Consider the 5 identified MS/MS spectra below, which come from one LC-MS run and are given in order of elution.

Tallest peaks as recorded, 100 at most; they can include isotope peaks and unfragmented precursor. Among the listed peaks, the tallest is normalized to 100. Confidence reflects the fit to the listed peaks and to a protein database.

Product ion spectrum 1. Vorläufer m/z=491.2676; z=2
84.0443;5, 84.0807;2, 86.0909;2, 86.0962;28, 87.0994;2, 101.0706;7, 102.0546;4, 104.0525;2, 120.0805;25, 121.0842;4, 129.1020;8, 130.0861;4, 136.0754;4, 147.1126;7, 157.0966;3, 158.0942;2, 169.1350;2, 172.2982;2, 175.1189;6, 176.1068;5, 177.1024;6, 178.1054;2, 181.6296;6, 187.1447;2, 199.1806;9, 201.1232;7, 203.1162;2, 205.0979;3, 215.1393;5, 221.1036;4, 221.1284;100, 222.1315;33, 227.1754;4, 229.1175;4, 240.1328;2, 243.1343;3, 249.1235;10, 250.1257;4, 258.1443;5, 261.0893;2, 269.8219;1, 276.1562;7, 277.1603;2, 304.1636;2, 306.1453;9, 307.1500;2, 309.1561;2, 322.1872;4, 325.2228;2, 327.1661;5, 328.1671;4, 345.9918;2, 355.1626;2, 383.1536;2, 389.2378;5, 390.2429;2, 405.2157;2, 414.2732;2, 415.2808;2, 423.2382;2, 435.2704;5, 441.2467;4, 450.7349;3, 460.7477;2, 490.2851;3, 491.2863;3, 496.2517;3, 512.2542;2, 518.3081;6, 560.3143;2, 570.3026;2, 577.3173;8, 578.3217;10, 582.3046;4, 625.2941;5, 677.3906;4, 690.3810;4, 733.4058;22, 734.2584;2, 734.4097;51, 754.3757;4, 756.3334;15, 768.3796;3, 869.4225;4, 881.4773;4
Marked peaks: [(147.1126, "y1 +K"), (276.1562, "y2 +E"), (389.2378, "y3 +L"), (577.3173, "y5 +ST"), (733.4058, "y7 +GV"), (249.1235, "b2 +TF"), (306.1453, "b3 +G"), (405.2157, "b4 +V"), (129.1020, "y1-H2O"), (130.0861, "y1-NH3"), (258.1443, "y2-H2O"), (221.1284, "a2"), (157.0966, "internal GV"), (177.1024, "internal FG-CO"), (187.1447, "internal TL-CO"), (205.0979, "internal FG"), (215.1393, "internal TL"), (243.1343, "internal LE"), (304.1636, "internal FGV"), (84.0443, "immonium E-H2O"), (84.0807, "immonium K-NH3"), (86.0962, "immonium L/I"), (102.0546, "immonium E"), (120.0805, "immonium F"), (87.0994, "immonium L/I M+1"), (121.0842, "immonium F M+1"), (178.1054, "internal FG-CO M+1"), (222.1315, "a2 M+1"), (250.1257, "b2 M+1"), (277.1603, "y2 M+1"), (307.1500, "b3 M+1"), (390.2429, "y3 M+1")]
Leading candidate: TFGVSTLEK
How sure: 0.95
Probable second peptide in the scan: IIMESSFR [z=2] - y1 175.1189, b2 227.1754, y2 322.1872, y4 496.2517, y5 625.2941, y6 756.3334, y7 869.4225

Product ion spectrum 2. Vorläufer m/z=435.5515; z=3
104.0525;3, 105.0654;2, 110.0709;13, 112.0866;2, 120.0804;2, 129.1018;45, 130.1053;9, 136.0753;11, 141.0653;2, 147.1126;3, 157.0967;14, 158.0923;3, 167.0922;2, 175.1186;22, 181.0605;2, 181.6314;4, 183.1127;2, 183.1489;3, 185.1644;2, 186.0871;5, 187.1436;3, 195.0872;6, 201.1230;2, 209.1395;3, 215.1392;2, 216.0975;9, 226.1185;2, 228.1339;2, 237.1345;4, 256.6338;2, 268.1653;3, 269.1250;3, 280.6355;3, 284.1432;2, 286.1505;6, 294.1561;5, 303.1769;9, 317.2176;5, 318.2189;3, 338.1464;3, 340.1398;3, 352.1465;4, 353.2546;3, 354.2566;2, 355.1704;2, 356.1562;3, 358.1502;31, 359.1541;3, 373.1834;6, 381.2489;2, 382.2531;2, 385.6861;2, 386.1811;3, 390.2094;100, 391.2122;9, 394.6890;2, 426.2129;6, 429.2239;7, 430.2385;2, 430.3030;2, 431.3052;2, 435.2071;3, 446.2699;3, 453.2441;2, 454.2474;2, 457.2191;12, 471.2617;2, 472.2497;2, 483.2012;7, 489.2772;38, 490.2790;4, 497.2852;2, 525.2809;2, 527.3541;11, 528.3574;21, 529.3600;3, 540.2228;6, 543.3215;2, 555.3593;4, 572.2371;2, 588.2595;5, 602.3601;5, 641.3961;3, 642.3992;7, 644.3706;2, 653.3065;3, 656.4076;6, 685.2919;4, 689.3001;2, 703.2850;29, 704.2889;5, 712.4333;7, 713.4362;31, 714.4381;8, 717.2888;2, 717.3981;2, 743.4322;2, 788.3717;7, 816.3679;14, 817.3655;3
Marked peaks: [(175.1186, "y1 +R"), (303.1769, "y2 +Q"), (390.2094, "y3 +S"), (489.2772, "y4 +V"), (602.3601, "y5 +L"), (358.1502, "b3 +YGH"), (457.2191, "b4 +V"), (588.2595, "b5 +M"), (703.2850, "b6 +D"), (352.1465, "b6++"), (816.3679, "b7 +L"), (158.0923, "y1-NH3"), (286.1505, "y2-NH3"), (373.1834, "y3-NH3"), (471.2617, "y4-H2O"), (472.2497, "y4-NH3"), (340.1398, "b3-H2O"), (429.2239, "a4"), (788.3717, "a7"), (167.0922, "internal GH-CO"), (195.0872, "internal GH"), (209.1395, "internal HV-CO"), (216.0975, "internal SQ"), (237.1345, "internal HV"), (294.1561, "internal GHV"), (483.2012, "internal HVMD"), (104.0525, "immonium M"), (110.0709, "immonium H"), (112.0866, "immonium R-NH3"), (136.0753, "immonium Y"), (359.1541, "b3 M+1"), (391.2122, "y3 M+1"), (490.2790, "y4 M+1"), (704.2889, "b6 M+1"), (817.3655, "b7 M+1")]
Leading candidate: YGHVMDLVSQR
How sure: 0.99
Probable second peptide in the scan: GVANPLGIK [z=2] - y1 147.1126, b2 157.0967, b3 228.1339, y3 317.2176, y4 430.3030, y5 527.3541, y6 641.3961, y7 712.4333

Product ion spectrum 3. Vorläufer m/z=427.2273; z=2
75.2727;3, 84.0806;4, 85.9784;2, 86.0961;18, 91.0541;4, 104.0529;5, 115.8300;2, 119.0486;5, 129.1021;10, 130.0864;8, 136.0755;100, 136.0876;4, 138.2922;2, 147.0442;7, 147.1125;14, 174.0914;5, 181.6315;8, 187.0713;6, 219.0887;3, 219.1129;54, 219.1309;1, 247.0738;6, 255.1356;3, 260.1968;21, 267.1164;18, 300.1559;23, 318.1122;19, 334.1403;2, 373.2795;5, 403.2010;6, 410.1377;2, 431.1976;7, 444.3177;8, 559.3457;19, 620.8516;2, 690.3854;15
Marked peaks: [(147.1125, "y1 +K"), (260.1968, "y2 +L"), (373.2795, "y3 +L"), (444.3177, "y4 +A"), (559.3457, "y5 +D"), (690.3854, "y6 +M"), (410.1377, "b3 +YMD"), (129.1021, "y1-H2O"), (130.0864, "y1-NH3"), (267.1164, "a2"), (187.0713, "internal DA"), (247.0738, "internal MD"), (300.1559, "internal DAL"), (318.1122, "internal MDA"), (431.1976, "internal MDAL"), (84.0806, "immonium K-NH3"), (86.0961, "immonium L/I"), (104.0529, "immonium M"), (136.0755, "immonium Y")]
Leading candidate: YMDALLK
How sure: 0.99

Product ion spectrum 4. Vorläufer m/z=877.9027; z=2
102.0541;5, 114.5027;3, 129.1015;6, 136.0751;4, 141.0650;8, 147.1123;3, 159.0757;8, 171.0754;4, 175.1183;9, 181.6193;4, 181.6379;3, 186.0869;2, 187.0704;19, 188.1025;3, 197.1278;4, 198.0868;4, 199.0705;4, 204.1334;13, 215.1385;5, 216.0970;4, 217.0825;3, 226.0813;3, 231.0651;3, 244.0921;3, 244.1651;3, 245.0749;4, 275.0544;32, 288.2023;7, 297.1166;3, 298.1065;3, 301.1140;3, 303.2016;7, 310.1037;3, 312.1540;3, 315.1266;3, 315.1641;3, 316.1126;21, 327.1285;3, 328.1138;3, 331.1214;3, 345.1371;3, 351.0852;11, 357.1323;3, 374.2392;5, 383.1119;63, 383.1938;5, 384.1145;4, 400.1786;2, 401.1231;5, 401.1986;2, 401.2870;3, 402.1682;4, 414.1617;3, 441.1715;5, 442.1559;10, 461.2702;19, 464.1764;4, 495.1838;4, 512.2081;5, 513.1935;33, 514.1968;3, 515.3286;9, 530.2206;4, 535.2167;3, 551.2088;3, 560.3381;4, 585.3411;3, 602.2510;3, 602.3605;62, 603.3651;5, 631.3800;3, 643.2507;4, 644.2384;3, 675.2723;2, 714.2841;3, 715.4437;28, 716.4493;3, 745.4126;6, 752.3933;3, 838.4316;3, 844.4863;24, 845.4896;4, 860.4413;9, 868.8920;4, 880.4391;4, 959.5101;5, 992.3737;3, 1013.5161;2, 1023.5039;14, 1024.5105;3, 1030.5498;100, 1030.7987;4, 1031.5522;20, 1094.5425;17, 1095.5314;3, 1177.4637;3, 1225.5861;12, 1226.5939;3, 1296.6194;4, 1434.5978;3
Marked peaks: [(147.1123, "y1 +K"), (204.1334, "y2 +G"), (303.2016, "y3 +V"), (374.2392, "y4 +A"), (461.2702, "y5 +S"), (560.3381, "y6 +V"), (631.3800, "y7 +A"), (745.4126, "y8 +N"), (860.4413, "y9 +D"), (1023.5039, "y10 +Y"), (1094.5425, "y11 +A"), (1225.5861, "y12 +M"), (1296.6194, "y13 +A"), (216.0970, "b2 +QS"), (345.1371, "b3 +E"), (530.2206, "b5 +NA"), (129.1015, "y1-H2O"), (198.0868, "b2-H2O"), (199.0705, "b2-NH3"), (327.1285, "b3-H2O"), (328.1138, "b3-NH3"), (441.1715, "b4-H2O"), (442.1559, "b4-NH3"), (512.2081, "b5-H2O"), (513.1935, "b5-NH3"), (643.2507, "b6-H2O"), (644.2384, "b6-NH3"), (714.2841, "b7-H2O"), (992.3737, "b9-H2O"), (1177.4637, "b11-H2O"), (1434.5978, "b14-H2O"), (188.1025, "a2"), (868.8920, "precursor-H2O++"), (297.1166, "internal ENA-H2O"), (301.1140, "internal DNA"), (315.1266, "internal ENA"), (315.1641, "internal SAVG"), (331.1214, "internal SEN"), (400.1786, "internal DNAV"), (464.1764, "internal AYDN"), (102.0541, "immonium E"), (136.0751, "immonium Y"), (514.1968, "b5-NH3 M+1"), (1024.5105, "y10 M+1"), (1226.5939, "y12 M+1")]
Leading candidate: QSENAMAYDNAVSAVGK
How sure: 0.99

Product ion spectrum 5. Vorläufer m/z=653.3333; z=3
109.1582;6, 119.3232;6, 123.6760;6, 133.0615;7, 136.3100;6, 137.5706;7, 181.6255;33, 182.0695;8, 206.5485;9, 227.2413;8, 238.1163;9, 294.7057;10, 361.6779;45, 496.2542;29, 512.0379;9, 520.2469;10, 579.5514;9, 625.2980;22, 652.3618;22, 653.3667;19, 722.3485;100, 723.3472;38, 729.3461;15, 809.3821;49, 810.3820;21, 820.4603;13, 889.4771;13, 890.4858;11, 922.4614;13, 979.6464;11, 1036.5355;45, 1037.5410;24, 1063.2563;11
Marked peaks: [(496.2542, "y4"), (625.2980, "y5 +E"), (722.3485, "y6 +P"), (361.6779, "y6++"), (809.3821, "y7 +S"), (922.4614, "y8 +L"), (820.4603, "b9"), (1036.5355, "b11 +SE"), (889.4771, "b10-H2O"), (723.3472, "y6 M+1"), (810.3820, "y7 M+1"), (890.4858, "b10-H2O M+1"), (1037.5410, "b11 M+1")]
Leading candidate: VPLPSSAPASELSPEAYSR
How sure: 0.90

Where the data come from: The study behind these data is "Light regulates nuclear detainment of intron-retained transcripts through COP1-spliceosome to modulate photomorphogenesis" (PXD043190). The sample derives from Arabidopsis thaliana. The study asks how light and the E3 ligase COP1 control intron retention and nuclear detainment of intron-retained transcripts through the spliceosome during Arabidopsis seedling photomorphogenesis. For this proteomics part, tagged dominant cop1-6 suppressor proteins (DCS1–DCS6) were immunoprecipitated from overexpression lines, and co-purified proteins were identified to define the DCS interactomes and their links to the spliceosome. Sample details: genotype: DCS3 overexpression (HA tag); treatment: immunoprecipitation bait DCS3 (HA tag). Digested with trypsin. Setup: Orbitrap Fusion, HCD.